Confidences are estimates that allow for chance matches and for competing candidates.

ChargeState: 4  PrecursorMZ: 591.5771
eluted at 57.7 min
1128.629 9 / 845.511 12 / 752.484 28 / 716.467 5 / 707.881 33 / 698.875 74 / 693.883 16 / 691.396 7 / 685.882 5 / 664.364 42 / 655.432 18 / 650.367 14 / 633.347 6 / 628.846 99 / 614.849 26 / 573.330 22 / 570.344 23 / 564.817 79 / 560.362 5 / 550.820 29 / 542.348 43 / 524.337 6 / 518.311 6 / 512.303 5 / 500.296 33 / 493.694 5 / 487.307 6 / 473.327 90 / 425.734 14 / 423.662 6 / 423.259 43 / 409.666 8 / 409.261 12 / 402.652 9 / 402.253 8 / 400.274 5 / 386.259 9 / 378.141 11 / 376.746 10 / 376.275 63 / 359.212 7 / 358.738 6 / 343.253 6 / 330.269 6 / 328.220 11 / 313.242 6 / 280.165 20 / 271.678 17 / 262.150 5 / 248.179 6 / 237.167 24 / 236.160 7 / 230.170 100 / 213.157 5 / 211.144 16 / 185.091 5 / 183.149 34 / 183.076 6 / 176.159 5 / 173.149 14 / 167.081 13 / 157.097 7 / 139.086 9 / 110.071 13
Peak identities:
183.149 → PL-CO internal
211.144 → PL internal
230.170 → cleaved tag
237.167 → y2++
271.678 → y3-H3PO4++
328.220 → y4-H3PO4++
358.738 → b2++
359.212 → b1
376.275 → y1
376.746 → y5-H3PO4++
378.141 → PLS(ph) internal
423.259 → b3++
425.734 → y5++
473.327 → y2
487.307 → K(tmt)E internal
500.296 → b5++
542.348 → y3-H3PO4
564.817 → b6++
628.846 → b7++
655.432 → y4-H3PO4
664.364 → b8++
698.875 → b9-H2O++
707.881 → b9++
716.467 → b2
752.484 → y5-H3PO4
845.511 → b3
1128.629 → b6
Rank 1: (tmt)-EK(tmt)EPGEQASVPLS(ph)PK(tmt)
Certainty: very high, 99%
Mods: a TMT 6/10/11-plex tag on the N-terminus, a TMT 6/10/11-plex tag on K2, phosphorylation on S13 and a TMT 6/10/11-plex tag on K15; Elemental formula: C93[13C]12H175N21[15N]3O34P; Monoisotopic mass: 2362.2754 Da; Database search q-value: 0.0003; Organism: Homo sapiens; Measured neutral mass: 2362.279 Da; Order not fixed by the main ion series: P4-G5, P11-S13

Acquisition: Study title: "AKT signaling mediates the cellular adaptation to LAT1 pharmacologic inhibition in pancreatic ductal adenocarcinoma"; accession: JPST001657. Sampled organism(s): Homo sapiens. Digestion enzyme: trypsin. The instrument used was Q Exactive.